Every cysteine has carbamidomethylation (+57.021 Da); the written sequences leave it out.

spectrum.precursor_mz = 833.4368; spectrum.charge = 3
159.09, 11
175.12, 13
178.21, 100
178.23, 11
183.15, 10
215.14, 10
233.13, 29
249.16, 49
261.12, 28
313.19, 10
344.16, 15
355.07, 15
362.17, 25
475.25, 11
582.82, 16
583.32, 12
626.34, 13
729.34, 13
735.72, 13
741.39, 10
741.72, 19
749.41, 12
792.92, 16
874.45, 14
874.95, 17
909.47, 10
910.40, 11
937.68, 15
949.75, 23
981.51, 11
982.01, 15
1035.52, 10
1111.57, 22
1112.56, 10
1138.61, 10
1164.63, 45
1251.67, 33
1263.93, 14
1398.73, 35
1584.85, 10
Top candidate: YIPYTLYSVFSPSDHDLVLIR, 0.90
Calculated monoisotopic mass: 2497.2893 Da
Error: -0.3 ppm
Explained intensity: 48%
Source protein: Hepatocyte growth factor activator serine protease (HGFAC, F7DH19)
Position in protein: 484-504
Organism: Macaca mulatta
Neutral mass: 2497.289 Da
Identified fragments: 175.12 = y1, 1164.63 = y10, 582.82 = y10^2, 1251.67 = y11, 626.34 = y11^2, 1398.73 = y12, 749.41 = y13^2, 1584.85 = y14, 792.92 = y14^2, 874.45 = y15^2, 981.51 = y17^2, 1111.57 = y19^2, 249.16 = a2, 344.16 = internal PYT-H2O, 362.17 = internal PYT, 475.25 = internal IPYT, 874.95 = y15^2 iso1, 982.01 = y17^2 iso1

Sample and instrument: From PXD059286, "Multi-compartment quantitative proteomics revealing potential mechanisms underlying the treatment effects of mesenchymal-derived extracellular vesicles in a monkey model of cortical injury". This one is from Macaca mulatta. Conditions of this sample: material: depleted plasma; health: cortical injury of primary motor cortex; time: 14 days after injury (before second infusion). Digested with trypsin. Instrument: Orbitrap Fusion Lumos (fragmentation by HCD).